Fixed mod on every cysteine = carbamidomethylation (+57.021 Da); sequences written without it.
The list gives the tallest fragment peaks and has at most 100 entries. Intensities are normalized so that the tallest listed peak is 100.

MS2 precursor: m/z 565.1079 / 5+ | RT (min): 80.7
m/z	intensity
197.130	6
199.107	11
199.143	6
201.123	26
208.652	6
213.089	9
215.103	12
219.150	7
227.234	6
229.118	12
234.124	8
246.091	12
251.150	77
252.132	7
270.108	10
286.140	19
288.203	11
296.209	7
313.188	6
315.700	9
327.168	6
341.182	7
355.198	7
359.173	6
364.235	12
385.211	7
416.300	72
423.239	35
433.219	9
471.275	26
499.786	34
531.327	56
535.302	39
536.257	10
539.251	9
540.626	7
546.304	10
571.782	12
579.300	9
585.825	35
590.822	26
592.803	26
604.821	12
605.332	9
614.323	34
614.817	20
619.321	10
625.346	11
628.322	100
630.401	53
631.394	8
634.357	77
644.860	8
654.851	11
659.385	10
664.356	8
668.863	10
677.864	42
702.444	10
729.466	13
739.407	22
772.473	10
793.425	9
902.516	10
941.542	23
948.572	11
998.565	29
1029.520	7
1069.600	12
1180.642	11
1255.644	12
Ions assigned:
mz,ion
199.107,int(PT)
199.143,int(VV)
201.123,int(LS)
208.652,y3++
213.089,int(PD)
215.103,int(DV)
229.118,int(DL)
251.150,b2+
270.108,int(GPD)
286.140,int(SPT)
315.700,y5++
327.168,int(PTAG)
364.235,b3+
416.300,y3+
423.239,y12+++
471.275,y8++
499.786,y9++
531.327,y4+
535.302,y10++
536.257,b9++
539.251,int(PTAGPD)
585.825,y11++
592.803,b10++
619.321,b11-H2O++
625.346,y12-H2O++
628.322,b11++
630.401,y5+
634.357,y12++
668.863,y13-H2O++
677.864,b12++
729.466,y6+
793.425,b7+
941.542,y8+
998.565,y9+
1069.600,y10+
1255.644,b11+
Candidate: LHLEGKDYDLAVLSPTAGPDVVDIRK - 99%
Elemental formula: C126H205N33O40; Calculated mass: 2820.5022 Da; Bonds covered: 16 of 25; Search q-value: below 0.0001; Taxon: Paracoccus denitrificans; Precursor neutral mass: 2820.503 Da

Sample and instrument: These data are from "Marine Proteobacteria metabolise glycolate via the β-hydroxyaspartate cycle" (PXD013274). The biological material was derived from Paracoccus denitrificans PD1222. Sample details: strain: PD1222; material: cells; time: mid-exponential phase; extract: SDS lysate, tryptic peptides (SP3). Proteins were digested with trypsin. Acquisition was done on Q Exactive.